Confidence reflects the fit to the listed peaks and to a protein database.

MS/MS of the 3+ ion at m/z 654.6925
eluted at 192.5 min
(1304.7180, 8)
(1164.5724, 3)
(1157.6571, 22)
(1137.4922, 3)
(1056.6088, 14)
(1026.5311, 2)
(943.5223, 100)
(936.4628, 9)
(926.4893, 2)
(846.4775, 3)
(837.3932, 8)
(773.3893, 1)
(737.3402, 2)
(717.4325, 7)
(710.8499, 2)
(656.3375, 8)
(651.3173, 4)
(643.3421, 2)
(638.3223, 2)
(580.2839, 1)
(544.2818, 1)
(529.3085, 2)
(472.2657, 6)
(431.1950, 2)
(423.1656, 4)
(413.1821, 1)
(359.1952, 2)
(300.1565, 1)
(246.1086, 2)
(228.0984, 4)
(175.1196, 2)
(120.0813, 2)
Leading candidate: SSALVEAFTLPESEVVKR
Match probability: 0.99
Competing matches: nothing close
Intensity explained: 75%
Cleavages seen: 9 of 17
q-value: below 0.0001
Organism: Toxoplasma gondii
Precursor neutral mass: 1961.056 Da
Order not fixed by the main ion series: S1-A3, V5-A7, S13-K17
Ions assigned: F immonium (120.0813) | y1 (175.1196) | b3-H2O (228.0984) | b3 (246.1086) | int(VEA) (300.1565) | b4 (359.1952) | y8²⁺ (472.2657) | y6 (717.4325) | y7 (846.4775) | y8-NH3 (926.4893) | y8 (943.5223) | y9 (1056.6088) | y10 (1157.6571) | y11 (1304.7180)

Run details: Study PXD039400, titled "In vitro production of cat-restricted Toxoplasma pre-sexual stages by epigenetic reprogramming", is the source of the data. Species in the dataset: Homo sapiens and Toxoplasma gondii RH. Conditions of this sample: strain: RH AP2XII-1 mAID / AP2XI-2 mAID; material: infected human foreskin fibroblast cells; genotype: AP2XII-1 and AP2XI-2 conditional double knockdown (auxin-inducible degron); treatment: indole-3-acetic acid (AP2 depletion); time: 48 h; medium: DMEM with 10% fetal bovine serum. Protease: trypsin. Run on Q Exactive HF.